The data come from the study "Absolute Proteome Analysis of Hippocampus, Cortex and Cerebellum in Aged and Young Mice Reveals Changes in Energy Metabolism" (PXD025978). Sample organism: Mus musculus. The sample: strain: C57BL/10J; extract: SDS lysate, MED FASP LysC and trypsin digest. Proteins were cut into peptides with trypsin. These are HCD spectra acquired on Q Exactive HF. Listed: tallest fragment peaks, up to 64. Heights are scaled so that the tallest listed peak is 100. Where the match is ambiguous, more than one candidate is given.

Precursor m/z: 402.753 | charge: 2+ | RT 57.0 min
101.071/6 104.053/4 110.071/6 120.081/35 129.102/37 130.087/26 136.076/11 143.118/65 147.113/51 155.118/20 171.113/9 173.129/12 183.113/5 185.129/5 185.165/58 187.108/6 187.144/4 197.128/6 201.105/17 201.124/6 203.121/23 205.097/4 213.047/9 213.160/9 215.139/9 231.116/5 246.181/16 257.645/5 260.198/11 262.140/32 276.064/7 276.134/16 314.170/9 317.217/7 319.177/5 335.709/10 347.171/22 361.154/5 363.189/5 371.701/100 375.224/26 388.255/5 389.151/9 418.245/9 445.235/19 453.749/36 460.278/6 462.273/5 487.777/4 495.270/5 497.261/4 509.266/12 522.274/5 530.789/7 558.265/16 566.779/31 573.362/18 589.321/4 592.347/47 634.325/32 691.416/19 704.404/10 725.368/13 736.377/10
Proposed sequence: IVGFAAVK
Confidence: very high
Intensity explained: 33%; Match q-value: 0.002; Protein match: Nesprin-1 (Syne1, Q6ZWR6); Residues: 6654-6661; Protein's organism: Mus musculus; Stretches of unproven order: G3-F4
Peak annotations: 185.165: a2, 147.113: y1, 592.347: y6, 129.102: y1-18, 120.081: imm(F), 130.087: y1-17, 347.171: internal GFAA, 691.416: y7, 276.134: internal GFA, 246.181: y2, 213.160: b2, 317.217: y3, 388.255: y4